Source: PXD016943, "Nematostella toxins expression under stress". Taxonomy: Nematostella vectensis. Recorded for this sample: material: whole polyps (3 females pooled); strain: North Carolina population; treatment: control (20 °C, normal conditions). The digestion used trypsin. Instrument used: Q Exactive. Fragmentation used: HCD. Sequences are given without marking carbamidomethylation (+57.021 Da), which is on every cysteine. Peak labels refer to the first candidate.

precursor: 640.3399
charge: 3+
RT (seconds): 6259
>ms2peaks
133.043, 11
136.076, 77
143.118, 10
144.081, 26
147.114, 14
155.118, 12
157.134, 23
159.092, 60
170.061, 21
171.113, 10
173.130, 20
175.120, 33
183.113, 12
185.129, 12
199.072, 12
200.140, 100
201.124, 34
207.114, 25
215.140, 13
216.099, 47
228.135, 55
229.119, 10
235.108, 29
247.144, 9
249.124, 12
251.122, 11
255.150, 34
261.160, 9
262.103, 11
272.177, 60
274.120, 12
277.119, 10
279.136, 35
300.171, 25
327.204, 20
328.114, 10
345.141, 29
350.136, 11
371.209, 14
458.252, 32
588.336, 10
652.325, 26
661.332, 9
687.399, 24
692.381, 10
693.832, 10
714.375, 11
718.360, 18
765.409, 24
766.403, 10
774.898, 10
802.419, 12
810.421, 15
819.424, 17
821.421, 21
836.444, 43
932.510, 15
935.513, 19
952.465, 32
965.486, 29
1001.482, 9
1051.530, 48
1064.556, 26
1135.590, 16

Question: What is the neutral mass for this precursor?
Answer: That works out to 1917.998 Da: (m/z − 1.00728) × 3.

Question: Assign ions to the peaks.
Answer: 175.120: y1 +R | 458.252: y3 +PW | 687.399: y5 +TK | 802.419: y6 +D | 965.486: y7 +Y | 1135.590: y9 +GI | 661.332: y11(2+) +GE | 718.360: y12(2+) +N | 774.898: y13(2+) +I | 810.421: y14(2+) +A | 300.171: b2 +WL | 371.209: b3 +A | 652.325: y11-18(2+) | 272.177: a2 | 327.204: int TKP | 136.076: imm. Y | 159.092: imm. W

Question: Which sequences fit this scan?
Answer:
#1 WLAINGEGIYDTKPWR | secure, 99%